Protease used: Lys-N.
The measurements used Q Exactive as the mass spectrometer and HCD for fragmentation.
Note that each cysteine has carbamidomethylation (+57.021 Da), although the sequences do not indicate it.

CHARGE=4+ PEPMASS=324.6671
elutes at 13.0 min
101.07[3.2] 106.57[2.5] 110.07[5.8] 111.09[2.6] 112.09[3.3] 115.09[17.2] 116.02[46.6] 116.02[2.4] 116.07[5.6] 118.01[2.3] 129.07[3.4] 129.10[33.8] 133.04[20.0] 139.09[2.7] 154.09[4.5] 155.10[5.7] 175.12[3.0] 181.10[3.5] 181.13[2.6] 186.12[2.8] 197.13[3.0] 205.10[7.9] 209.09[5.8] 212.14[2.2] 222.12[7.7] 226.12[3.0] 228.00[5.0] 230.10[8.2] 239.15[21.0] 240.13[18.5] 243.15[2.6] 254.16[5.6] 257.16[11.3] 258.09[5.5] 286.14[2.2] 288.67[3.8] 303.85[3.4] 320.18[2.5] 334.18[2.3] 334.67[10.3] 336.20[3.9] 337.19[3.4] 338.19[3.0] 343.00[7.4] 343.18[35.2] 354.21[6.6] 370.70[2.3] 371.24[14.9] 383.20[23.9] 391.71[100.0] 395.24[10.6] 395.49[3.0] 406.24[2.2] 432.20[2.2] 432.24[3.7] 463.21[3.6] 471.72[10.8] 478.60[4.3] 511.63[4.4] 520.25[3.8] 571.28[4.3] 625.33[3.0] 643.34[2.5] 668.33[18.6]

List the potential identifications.
KQPCPPRRCP (99%)

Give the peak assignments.
y1 = 116.07, y3 = 432.20, y5++ = 343.18, y6++ = 391.71, y7++ = 471.72, y8++ = 520.25, b2 = 257.16, b3 = 354.21, y2-H2O = 258.09, y4-NH3 = 571.28, y4-NH3++ = 286.14, y5-NH3 = 668.33, y5-NH3++ = 334.67, y6-NH3++ = 383.20, y7-NH3++ = 463.21, b2-H2O = 239.15, b2-NH3 = 240.13, b3-H2O = 336.20, b3-NH3 = 337.19, internal QP = 226.12, internal PR = 254.16, immonium Q = 101.07, immonium R-NH3 = 112.09, immonium C(cam) = 133.04

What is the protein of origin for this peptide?
VWFA domain-containing protein (A0A1I8JFZ9), residues 1442 to 1451 (shared; other genes: 8).

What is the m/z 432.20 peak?
That's y3 at m/z 432.20, in other words the last 3 residues (RCP), charge 1+.

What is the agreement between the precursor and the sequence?
The mass error is +0.5 ppm, as the calculated m/z is 324.6669.

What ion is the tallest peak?
m/z 391.71 = y6++; the last 6 residues (PPRRCP), charge 2+.